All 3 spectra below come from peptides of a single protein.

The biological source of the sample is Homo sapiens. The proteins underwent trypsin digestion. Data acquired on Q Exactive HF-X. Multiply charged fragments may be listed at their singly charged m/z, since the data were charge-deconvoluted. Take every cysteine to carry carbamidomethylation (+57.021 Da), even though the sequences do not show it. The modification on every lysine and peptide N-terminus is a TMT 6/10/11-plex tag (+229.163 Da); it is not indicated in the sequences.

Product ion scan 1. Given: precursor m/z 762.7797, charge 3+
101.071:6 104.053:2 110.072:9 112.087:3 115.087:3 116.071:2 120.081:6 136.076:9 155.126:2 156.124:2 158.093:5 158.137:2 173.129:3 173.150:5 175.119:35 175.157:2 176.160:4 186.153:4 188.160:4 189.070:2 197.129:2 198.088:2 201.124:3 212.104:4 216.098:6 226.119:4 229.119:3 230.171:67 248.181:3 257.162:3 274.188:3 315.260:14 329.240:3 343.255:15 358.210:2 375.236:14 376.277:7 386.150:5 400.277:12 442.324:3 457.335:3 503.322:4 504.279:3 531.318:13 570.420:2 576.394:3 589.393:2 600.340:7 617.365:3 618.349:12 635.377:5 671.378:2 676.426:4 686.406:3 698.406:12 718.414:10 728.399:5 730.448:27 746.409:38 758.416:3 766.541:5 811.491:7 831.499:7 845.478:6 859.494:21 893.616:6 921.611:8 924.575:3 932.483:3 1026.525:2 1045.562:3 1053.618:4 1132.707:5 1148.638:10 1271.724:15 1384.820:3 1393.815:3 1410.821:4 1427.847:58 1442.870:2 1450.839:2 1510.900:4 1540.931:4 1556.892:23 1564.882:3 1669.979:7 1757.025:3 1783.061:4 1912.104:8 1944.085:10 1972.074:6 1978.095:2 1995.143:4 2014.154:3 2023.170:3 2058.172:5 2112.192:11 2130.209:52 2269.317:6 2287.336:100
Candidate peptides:
* LGMSQIPQKDLLETVR [99%]
Explained peaks:
mz,ion
230.171,intact tag
1427.847,y10
746.409,b5
175.119,y1
730.448,y6
1556.892,b10
859.494,b6
343.255,b1
375.236,y3
315.260,a1
531.318,b3
698.406,int(PQKD)
618.349,b4
400.277,b2
718.414,a5
1944.085,y15
1912.104,b13
600.340,b4-H2O
811.491,int(PQKDL)
831.499,a6
1669.979,b11
216.098,int(SQ)
101.071,immonium Q
845.478,y7
158.093,y1-NH3
728.399,b5-H2O
1783.061,b12
1410.821,y10-NH3
503.322,a3
1540.931,y11
226.119,int(PQ)
1995.143,b14-H2O
257.162,y2-NH3
274.188,y2
504.279,y4
173.129,int(TV-CO)
201.124,int(TV)
924.575,int(PQKDLL)
617.365,y5
112.087,immonium R-NH3
229.119,int(DL)
189.070,int(GM)
198.088,int(SQ-H2O)
104.053,immonium M
358.210,y3-NH3

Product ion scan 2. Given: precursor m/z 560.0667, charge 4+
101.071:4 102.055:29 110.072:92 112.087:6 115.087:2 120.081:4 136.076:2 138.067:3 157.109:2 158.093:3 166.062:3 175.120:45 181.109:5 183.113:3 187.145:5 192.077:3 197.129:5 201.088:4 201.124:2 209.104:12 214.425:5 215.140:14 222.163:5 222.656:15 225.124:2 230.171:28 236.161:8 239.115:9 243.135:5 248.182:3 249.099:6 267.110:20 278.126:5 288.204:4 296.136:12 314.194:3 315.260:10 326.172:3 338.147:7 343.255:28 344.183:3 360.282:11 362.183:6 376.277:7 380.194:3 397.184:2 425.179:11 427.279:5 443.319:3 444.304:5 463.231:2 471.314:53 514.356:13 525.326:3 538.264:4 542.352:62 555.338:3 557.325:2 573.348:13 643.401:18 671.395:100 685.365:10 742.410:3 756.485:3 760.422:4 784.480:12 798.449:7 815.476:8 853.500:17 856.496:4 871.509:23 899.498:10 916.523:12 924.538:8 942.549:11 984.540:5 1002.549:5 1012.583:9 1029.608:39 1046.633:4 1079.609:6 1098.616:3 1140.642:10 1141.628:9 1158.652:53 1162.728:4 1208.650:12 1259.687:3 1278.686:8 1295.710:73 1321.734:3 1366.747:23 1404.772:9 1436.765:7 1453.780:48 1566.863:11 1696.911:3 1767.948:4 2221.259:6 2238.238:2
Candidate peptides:
* IQAEISAHELTLEELRR [99%]
Explained peaks:
mz,ion
671.395,b4
110.072,immonium H
1295.710,y10
542.352,b3
1158.652,y9
471.314,b2
1453.780,y12
175.120,y1
1029.608,y8
102.055,immonium E
230.171,intact tag
343.255,b1
871.509,b6
1366.747,y11
267.110,int(HE)
643.401,a4
853.500,b6-H2O
222.656,y3++
215.140,int(LT)
573.348,y4
514.356,a3
209.104,int(AH)
916.523,y7
296.136,int(SAH)
1208.650,b9
784.480,b5
1566.863,y13
425.179,int(SAHE)
942.549,b7
315.260,a1
1140.642,y9-H2O
899.498,y7-NH3
685.365,y5-NH3
1012.583,y8-NH3
1141.628,y9-NH3
1404.772,b11-H2O
239.115,int(HE-CO)
1278.686,y10-NH3
924.538,b7-H2O
815.476,y6
1436.765,y12-NH3
338.147,int(AHE)
798.449,y6-NH3
112.087,immonium R-NH3
249.099,int(HE-H2O)
1079.609,b8
362.183,int(HEL-H2O)
197.129,int(LT-H2O)
278.126,int(SAH-H2O)
427.279,y3-NH3
187.145,int(LT-CO)
181.109,int(AH-CO)
444.304,y3
243.135,int(EI)
201.088,int(AE)
101.071,immonium Q
326.172,int(ELT-H2O)
158.093,y1-NH3
525.326,b3-NH3
314.194,y2-NH3
183.113,int(IS-H2O)
756.485,a5
1321.734,b10
344.183,int(ELT)
380.194,int(HEL)
555.338,y4-H2O
443.319,a2
157.109,y1-H2O
201.124,int(IS)
225.124,int(EI-H2O)

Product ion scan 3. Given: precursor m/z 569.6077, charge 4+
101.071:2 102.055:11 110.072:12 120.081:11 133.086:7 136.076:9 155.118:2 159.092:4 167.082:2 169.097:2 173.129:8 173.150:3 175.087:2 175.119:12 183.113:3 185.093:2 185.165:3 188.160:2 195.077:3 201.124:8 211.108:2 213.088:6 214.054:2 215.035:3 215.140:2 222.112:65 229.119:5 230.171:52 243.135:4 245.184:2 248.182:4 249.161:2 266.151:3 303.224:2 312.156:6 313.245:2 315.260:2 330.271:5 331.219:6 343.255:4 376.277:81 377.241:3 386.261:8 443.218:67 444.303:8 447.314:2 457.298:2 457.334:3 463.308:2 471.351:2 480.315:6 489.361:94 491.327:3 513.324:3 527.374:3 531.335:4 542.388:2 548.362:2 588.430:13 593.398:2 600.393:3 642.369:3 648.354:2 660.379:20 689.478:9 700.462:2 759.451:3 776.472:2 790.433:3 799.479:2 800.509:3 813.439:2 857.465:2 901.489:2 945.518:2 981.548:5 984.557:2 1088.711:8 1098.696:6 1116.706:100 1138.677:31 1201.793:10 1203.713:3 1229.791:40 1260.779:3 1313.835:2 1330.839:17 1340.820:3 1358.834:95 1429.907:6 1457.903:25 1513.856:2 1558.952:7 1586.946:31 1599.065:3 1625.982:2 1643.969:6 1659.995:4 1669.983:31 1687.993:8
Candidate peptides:
* TLSEVKLEVETVIK [99%]
Explained peaks:
mz,ion
1116.706,b6
1358.834,b8
489.361,y2
376.277,y1
230.171,intact tag
1229.791,b7
1586.946,b10
1669.983,b11-H2O
1457.903,b9
660.379,b4
1330.839,a8
588.430,y3
102.055,immonium E
1201.793,a7
689.478,y4
173.129,int(LS-CO)
1088.711,a6
1687.993,b11
444.303,b2
201.124,int(LS)
1558.952,a10
331.219,b1
1429.907,a9
1098.696,b6-H2O
229.119,int(EV)
243.135,int(LE)
1659.995,a11
531.335,b3
457.334,int(VK)
600.393,int(KLE)
513.324,b3-H2O
800.509,y5-H2O
1340.820,b8-H2O
183.113,int(LS-H2O)
642.369,b4-H2O
759.451,b5
303.224,a1
471.351,y2-H2O
215.140,int(LE-CO)
211.108,int(EV-H2O)
245.184,y2++

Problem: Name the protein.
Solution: Utrophin (UTRN, P46939).